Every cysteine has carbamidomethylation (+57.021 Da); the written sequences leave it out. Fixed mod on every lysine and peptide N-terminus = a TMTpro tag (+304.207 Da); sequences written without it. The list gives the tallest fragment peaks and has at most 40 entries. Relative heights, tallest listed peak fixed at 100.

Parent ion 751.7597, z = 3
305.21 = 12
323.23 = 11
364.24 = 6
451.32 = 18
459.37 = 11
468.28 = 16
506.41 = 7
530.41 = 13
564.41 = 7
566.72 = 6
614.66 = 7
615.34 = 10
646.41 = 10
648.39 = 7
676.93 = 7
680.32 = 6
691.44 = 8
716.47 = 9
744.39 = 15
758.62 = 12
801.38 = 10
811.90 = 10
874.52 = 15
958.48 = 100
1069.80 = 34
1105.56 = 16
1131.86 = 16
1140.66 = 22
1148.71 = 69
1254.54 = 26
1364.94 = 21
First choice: YFEVDFPMIVTRK
P(correct): 99%
Next best: n/a
PTMs: only the fixed ones; Precursor mass error: +2.1 ppm; Share of listed intensity explained: 50%; Backbone bonds with an ion: 6 of 12; Measured neutral mass: 2252.257 Da; Stretches of unproven order: V4-D5, P7-R12
Matched peaks: 305.21 -> whole tag; 451.32 -> y1; 468.28 -> b1; 615.34 -> b2; 648.39 -> y8 2+; 691.44 -> y3-NH3; 744.39 -> b3; 958.48 -> b5; 1105.56 -> b6; 1148.71 -> y7

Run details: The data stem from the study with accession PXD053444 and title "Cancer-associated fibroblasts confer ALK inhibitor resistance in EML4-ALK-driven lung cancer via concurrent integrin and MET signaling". Organism(s): Homo sapiens. Conditions of this sample: run type: fraction series; extract: whole proteome (no phospho-enrichment); tmt channels: vehicle (DMSO) or ALK inhibitor (AL1), monoculture or coculture with fibroblasts, 4 replicates each; fraction: 02. The protease used was trypsin. Data were collected on Q Exactive.